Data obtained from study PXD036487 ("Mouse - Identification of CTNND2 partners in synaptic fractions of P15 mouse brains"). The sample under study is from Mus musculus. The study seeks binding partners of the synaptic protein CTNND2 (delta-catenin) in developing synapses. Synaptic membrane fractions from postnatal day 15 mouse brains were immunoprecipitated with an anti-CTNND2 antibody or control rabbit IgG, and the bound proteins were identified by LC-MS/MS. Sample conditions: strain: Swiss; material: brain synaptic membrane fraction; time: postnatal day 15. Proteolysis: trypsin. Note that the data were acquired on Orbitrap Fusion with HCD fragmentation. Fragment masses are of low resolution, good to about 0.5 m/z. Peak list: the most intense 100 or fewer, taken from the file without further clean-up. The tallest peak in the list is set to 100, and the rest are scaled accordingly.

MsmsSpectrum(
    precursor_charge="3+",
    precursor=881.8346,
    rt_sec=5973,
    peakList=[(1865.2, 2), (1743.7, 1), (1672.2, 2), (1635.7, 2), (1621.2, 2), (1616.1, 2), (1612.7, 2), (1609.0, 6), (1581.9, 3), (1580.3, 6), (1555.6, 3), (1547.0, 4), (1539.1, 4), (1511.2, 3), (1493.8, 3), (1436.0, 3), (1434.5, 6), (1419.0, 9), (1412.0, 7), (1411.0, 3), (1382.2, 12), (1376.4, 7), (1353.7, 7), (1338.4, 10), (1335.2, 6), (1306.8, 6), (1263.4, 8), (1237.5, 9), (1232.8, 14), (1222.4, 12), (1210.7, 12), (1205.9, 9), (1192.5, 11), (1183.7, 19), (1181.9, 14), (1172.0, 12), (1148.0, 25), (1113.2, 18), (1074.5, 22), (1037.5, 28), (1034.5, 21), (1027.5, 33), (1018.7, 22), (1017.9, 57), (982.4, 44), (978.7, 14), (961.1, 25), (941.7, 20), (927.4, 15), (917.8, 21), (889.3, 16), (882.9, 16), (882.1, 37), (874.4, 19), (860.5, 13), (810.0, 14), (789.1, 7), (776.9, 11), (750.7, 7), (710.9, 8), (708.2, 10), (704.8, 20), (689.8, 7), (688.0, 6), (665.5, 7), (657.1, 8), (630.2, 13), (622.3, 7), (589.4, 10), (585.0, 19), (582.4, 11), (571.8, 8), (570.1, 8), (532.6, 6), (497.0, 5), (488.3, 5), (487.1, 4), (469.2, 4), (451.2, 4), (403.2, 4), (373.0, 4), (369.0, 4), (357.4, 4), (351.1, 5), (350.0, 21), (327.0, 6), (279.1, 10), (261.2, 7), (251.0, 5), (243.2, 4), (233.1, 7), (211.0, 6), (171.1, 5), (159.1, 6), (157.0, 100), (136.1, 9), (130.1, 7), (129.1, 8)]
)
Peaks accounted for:
y11^2 589.4
y14 +IKQ 1547.0
y16^2 +SL 874.4
y18^2 +SE 982.4
y19^2 +A 1017.9
y20^2 +L 1074.5
y21^2 +F 1148.0
b2 +YD 279.1
b3 +A 350.0
b4 +F 497.0
b11 1210.7
y1-18 129.1
y2-18 243.2
a2 251.0
a4 469.2
b22^2 or b11-18 1192.5
imm Y 136.1
b3 13C 351.1
Possible identities:
1) YDAFLASESLIKQIPRILGPGLNK: 99%
Modified residues: none | Molecular formula: C122H199N31O34 | Calculated monoisotopic mass: 2642.4796 Da | Mass error: +0.9 ppm | Intensity explained: 24% | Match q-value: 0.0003 | Taxon: Mus musculus | Residues whose order the peaks leave open: Y1-D2, S7-E8, S9-L10, K12-Q13, I14-K24